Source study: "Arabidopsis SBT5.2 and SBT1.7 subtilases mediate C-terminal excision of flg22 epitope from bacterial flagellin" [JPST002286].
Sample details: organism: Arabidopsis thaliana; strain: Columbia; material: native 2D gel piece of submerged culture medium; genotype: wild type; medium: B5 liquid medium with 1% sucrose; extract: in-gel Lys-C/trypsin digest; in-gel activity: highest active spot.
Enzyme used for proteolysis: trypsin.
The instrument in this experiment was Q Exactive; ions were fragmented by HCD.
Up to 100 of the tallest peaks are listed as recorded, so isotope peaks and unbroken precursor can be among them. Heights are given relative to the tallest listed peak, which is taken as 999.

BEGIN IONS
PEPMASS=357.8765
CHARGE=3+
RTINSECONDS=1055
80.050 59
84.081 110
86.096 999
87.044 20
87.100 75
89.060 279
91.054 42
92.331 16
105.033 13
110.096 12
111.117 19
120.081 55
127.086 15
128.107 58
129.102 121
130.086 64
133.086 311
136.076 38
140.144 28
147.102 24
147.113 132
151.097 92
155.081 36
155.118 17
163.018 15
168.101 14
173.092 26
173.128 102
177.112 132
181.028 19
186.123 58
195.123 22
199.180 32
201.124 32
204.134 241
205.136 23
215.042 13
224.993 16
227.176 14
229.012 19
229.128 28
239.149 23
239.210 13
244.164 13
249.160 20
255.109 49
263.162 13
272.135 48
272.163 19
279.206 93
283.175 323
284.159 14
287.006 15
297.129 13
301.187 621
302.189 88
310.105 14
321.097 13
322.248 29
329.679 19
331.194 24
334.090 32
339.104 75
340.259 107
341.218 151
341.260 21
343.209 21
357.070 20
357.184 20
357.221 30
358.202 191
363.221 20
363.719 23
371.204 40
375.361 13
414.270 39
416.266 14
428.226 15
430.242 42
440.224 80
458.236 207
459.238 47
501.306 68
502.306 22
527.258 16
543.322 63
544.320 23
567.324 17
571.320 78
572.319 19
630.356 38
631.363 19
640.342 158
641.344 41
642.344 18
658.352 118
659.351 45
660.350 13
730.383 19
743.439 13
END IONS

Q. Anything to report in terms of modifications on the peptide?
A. No reportable modification.

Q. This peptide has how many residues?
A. The peptide is 10 residues long.

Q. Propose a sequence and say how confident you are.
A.
#1 DRVSLSLPGK [99%]

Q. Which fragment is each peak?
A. y1 (147.113) | y2 (204.134) | y3 (301.187) | y3 2+ (151.097) | y4 (414.270) | y5 (501.306) | b2 (272.135) | b3 (371.204) | b4 (458.236) | b5 (571.320) | b6 (658.352) | b6 2+ (329.679) | y1-H2O (129.102) | y1-NH3 (130.086) | y2-H2O (186.123) | y3-H2O (283.175) | y3-NH3 (284.159) | b2-NH3 (255.109) | b4-H2O (440.224) | b6-H2O (640.342) | a3 (343.209) | a4 (430.242) | a5 (543.322) | a6 (630.356) | PG-CO internal (127.086) | PG internal (155.081) | SL-CO internal (173.128) | SL internal (201.124) | imm(K-NH3) (84.081) | imm(L/I) (86.096) | imm(L/I) 13C (87.100) | y2 13C (205.136) | y3 13C (302.189) | b4 13C (459.238) | y5 13C (502.306) | b5 13C (572.319) | a6 13C (631.363) | b6-H2O 13C (641.344) | b6-H2O 13C2 (642.344) | b6 13C (659.351) | b6 13C2 (660.350)

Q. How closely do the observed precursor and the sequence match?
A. m/z (calc) = 357.8767; error = -0.7 ppm.

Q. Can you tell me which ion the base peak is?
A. The signal at m/z 86.096 is annotated imm(L/I): the immonium ion of leucine or isoleucine.

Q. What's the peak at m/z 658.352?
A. At m/z 658.352: b6, corresponding to the first 6 residues (DRVSLS), charge 1+.